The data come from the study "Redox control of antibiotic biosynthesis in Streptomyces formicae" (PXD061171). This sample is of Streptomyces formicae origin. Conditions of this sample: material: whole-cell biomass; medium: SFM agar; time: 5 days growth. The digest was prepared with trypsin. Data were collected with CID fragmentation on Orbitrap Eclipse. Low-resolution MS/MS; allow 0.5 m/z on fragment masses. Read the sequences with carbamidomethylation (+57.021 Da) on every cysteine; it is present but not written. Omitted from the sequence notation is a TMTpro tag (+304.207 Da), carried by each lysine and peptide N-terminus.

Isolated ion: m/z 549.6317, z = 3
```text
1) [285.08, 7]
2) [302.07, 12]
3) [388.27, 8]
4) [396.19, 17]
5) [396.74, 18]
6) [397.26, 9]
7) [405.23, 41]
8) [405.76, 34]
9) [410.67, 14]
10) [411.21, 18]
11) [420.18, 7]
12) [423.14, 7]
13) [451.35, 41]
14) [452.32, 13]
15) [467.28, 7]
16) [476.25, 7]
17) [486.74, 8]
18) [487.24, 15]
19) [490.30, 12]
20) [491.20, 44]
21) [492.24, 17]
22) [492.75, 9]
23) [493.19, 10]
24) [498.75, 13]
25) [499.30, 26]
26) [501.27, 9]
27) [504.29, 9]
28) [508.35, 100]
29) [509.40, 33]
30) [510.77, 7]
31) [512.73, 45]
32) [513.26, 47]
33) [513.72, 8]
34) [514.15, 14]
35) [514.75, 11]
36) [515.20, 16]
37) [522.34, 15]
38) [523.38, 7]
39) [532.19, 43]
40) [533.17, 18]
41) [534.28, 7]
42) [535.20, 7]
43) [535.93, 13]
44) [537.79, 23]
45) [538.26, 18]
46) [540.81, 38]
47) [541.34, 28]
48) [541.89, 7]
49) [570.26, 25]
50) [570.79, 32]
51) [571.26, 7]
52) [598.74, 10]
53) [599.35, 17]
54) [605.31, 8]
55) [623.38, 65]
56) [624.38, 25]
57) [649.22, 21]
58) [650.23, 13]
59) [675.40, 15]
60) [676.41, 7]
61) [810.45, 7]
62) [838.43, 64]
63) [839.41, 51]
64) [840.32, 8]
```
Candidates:
* WPSYWDGK 99%
Calculated monoisotopic mass: 1645.8750 Da; Mass error: -1.0 ppm; Share of listed intensity explained: 42%; Bonds covered: 6 of 7; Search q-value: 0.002; Protein: Cytochrome (KY5_7053c, A0A291QK38); Precursor neutral mass: 1645.873 Da; Order not shown by the fragments: P2-S3
Identified fragments:
y4(2+): 405.23
y1: 451.35
y1 13C: 452.32
y5(2+): 487.24
y2-H2O: 490.30
b1: 491.20
b1 13C: 492.24
y2: 508.35
y2 13C: 509.40
b5(2+): 513.26
b7(2+): 598.74
y3: 623.38
y3 13C: 624.38
b3: 675.40
b3 13C: 676.41
b4: 838.43